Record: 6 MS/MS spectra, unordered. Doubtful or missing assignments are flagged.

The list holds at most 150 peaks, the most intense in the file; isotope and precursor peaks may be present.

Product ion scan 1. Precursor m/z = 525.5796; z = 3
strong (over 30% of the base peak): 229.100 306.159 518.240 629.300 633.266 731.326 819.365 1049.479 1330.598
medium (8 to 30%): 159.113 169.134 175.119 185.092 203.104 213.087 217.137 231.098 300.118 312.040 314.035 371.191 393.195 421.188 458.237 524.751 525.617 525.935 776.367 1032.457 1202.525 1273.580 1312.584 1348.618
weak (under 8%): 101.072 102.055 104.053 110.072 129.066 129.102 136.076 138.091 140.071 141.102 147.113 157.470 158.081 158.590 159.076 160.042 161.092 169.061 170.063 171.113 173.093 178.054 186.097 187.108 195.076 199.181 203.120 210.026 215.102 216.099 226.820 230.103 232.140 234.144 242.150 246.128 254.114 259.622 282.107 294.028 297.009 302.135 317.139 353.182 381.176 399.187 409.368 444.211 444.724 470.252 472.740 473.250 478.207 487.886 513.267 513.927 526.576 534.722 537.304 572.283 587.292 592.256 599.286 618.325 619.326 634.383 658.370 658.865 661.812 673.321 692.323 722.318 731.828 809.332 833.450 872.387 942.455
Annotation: nothing assigned
First choice: no peptide assigned

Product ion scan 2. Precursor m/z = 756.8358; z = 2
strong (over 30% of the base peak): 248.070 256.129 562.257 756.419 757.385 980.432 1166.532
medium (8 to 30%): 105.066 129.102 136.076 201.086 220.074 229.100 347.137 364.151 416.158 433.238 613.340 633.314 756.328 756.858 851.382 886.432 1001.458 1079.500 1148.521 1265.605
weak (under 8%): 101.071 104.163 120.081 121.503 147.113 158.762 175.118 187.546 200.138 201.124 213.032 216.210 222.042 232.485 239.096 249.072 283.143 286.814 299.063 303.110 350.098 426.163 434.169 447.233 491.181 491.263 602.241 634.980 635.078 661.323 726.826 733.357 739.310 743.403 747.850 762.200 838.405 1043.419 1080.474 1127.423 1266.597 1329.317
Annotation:
* 147.113 = y1 +K
* 433.238 = y5
* 633.314 = y7 +AE
* 851.382 = y8 +W[Dioxidation]
* 980.432 = y9 +E
* 1079.500 = y10 +V
* 1166.532 = y11 +S
* 1265.605 = y12 +V
* 248.070 = b2 +SC[Carbamidomethyl]
* 347.137 = b3 +V
* 434.169 = b4 +S
* 129.102 = y1-H2O
* 1148.521 = y11-H2O
* 416.158 = b4-H2O
* 220.074 = a2
* 201.086 = internal-AE
* 249.072 = b2 13C
First choice: SC[Carbamidomethyl]VSVEW[Dioxidation]AEGGATK - 0.90
Monoisotopic mass: 1511.6562 Da
Stretches of unproven order: S1-C2, A8-E9, G10-T13

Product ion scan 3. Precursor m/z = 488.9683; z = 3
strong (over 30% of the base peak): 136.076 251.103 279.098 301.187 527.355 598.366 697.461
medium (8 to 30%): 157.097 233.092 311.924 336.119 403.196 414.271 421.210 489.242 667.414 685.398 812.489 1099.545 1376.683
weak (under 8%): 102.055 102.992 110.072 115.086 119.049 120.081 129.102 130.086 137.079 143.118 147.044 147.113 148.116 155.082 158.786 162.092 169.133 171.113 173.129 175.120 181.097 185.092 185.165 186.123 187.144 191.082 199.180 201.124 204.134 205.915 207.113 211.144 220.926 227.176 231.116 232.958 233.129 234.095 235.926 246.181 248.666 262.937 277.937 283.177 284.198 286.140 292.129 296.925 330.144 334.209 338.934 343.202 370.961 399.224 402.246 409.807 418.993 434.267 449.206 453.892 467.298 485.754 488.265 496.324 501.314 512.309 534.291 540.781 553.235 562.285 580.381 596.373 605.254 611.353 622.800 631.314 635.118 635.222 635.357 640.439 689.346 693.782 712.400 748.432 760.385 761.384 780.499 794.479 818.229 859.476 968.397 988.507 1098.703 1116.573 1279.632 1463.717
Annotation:
* 175.120 = y1 +R
* 402.246 = y3 +LN
* 501.314 = y4 +V
* 598.366 = y5 +P
* 685.398 = y6 +S
* 343.202 = y6²⁺
* 201.124 = b2 +SI
* 596.373 = b6
* 667.414 = b7 +A
* 334.209 = b7²⁺
* 780.499 = b8 +I
* 434.267 = b9²⁺ +S
* 173.129 = a2
First choice: SIKPLGAISPVLNR - 0.90
Monoisotopic mass: 1463.8824 Da
Specificity: one end was not made by the enzyme
Stretches of unproven order: S1-I2, K3-G6, L12-N13

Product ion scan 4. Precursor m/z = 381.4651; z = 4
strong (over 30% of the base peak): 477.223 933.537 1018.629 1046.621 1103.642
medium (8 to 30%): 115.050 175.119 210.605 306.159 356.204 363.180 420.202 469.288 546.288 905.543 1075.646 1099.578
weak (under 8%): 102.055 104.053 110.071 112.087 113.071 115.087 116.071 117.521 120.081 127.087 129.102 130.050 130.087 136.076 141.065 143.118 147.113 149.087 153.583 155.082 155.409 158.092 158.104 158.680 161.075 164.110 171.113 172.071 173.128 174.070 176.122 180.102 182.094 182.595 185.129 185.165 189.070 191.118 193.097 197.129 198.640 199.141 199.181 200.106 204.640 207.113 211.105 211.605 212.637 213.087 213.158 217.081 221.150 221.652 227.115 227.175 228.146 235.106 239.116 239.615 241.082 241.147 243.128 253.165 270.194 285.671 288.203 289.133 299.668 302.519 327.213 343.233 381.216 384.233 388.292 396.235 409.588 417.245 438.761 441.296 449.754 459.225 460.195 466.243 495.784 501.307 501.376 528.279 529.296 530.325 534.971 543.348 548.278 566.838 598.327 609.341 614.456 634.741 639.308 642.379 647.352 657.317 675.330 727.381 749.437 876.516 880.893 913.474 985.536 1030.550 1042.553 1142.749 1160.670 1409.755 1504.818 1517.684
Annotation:
* 175.119 = y1 +R
* 306.159 = y2 +M
* 153.583 = y2²⁺
* 363.180 = y3 +G
* 182.094 = y3²⁺
* 420.202 = y4 +G
* 210.605 = y4²⁺
* 477.223 = y5 +G
* 239.116 = y5²⁺
* 985.536 = y10
* 1042.553 = y11 +G
* 1099.578 = y12 +G
* 1409.755 = y15 +RGP
* 270.194 = b2 +LR
* 327.213 = b3 +G
* 164.110 = b3²⁺
* 212.637 = b4²⁺ +P
* 241.147 = b5²⁺ +G
* 876.516 = b9
* 438.761 = b9²⁺
* 933.537 = b10 +G
* 1046.621 = b11 +L
* 1103.642 = b12 +G
* 1160.670 = b13 +G
* 609.341 = b14²⁺ +G
* 158.092 = y1-NH3
* 289.133 = y2-NH3
* 460.195 = y5-NH3
* 253.165 = b2-NH3
* 127.087 = b2-NH3²⁺
* 905.543 = a10
* 1018.629 = a11
* 1075.646 = a12
* 115.050 = internal-GG
* 143.118 = internal-GL-CO
* 155.082 = internal-GP
* 161.075 = internal-GM-CO
* 171.113 = internal-GL
* 172.071 = internal-GGG
* 189.070 = internal-GM
* 396.235 = internal-GGPR[Dimethyl]
* 104.053 = imm. M
* 112.087 = imm. R-NH3
* 176.122 = y1 13C
* 182.595 = y3²⁺ 13C
* 211.105 = y4²⁺ 13C
* 239.615 = y5²⁺ 13C
First choice: LRGPGGPR[Dimethyl]GGLGGGMR - 0.85
Monoisotopic mass: 1521.8310 Da
Stretches of unproven order: P7-G9

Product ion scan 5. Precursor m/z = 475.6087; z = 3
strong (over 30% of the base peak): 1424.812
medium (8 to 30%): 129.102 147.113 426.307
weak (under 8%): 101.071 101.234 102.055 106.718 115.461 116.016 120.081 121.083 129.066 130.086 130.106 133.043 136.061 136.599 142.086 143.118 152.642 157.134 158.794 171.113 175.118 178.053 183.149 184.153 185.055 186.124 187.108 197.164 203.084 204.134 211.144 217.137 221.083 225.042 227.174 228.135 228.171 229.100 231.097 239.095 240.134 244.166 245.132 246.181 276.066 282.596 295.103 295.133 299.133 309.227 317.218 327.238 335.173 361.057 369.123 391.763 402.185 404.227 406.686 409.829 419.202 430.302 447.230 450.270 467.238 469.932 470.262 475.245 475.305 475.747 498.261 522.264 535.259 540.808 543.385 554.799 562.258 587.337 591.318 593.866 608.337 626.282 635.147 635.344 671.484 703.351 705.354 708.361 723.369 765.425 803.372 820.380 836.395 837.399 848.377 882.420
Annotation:
* 147.113 = y1 +K
* 204.134 = y2 +G
* 317.218 = y3 +L
* 430.302 = y4 +I
* 543.385 = y5 +I
* 671.484 = y6 +K
* 391.763 = y7²⁺ +Q[Ammonia-loss]
* 498.261 = b8²⁺
* 554.799 = b9²⁺ +I
* 129.102 = y1-H2O
* 130.086 = y1-NH3
* 186.124 = y2-H2O
* 187.108 = y2-NH3
* 626.282 = b5-NH3
* 101.071 = a1
* 469.932 = prec-NH3³⁺
* 1424.812 = prec
* 102.055 = imm. E
* 130.106 = y1-H2O 13C
* 470.262 = prec-NH3³⁺ 13C
First choice: QQKEEQ[Ammonia-loss]KIILGK - 0.45 / Q[Ammonia-loss]QKEEQKIILGK - 0.15 / QQ[Ammonia-loss]KEEQKIILGK - 0.15

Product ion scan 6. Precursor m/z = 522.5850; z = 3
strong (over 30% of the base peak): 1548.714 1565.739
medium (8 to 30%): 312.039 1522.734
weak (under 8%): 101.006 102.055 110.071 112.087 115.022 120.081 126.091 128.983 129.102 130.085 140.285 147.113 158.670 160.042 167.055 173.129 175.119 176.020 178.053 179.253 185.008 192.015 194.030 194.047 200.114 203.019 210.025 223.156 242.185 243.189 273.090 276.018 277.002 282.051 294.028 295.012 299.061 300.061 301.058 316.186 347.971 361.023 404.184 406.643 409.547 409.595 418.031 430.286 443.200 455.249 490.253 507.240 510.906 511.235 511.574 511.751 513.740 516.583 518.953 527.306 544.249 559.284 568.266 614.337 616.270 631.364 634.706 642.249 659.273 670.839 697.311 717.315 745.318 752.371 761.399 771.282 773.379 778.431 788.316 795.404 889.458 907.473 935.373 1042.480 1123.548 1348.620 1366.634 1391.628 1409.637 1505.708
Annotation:
* 175.119 = y1 +R
* 430.286 = y3 +VR
* 631.364 = y5 +SN
* 316.186 = y5²⁺
* 778.431 = y6 +F
* 907.473 = y7 +E
* 511.751 = y8²⁺ +D
* 1123.548 = y9 +T
* 1366.634 = y12 +GGE
* 200.114 = b1 +[Carbamyl]-R
* 443.200 = b4 +GGE
* 544.249 = b5 +T
* 659.273 = b6 +D
* 788.316 = b7 +E
* 1391.628 = b12
* 527.306 = y4-NH3
* 614.337 = y5-NH3
* 761.399 = y6-NH3
* 889.458 = y7-H2O
* 1348.620 = y12-H2O
* 642.249 = b6-NH3
* 771.282 = b7-NH3
* 516.583 = prec-H2O³⁺
* 1565.739 = prec
* 102.055 = imm. E
* 112.087 = imm. R-NH3
* 120.081 = imm. F
First choice: [Carbamyl]-RGGETDEFSNVRR - 0.40

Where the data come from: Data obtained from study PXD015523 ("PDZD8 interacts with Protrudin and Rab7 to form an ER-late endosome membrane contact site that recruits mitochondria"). The origin of the sample is Homo sapiens. Cleavage enzyme: trypsin. For these measurements the instrument was Q Exactive Plus. Note that fragments of known charge are reported as if singly charged.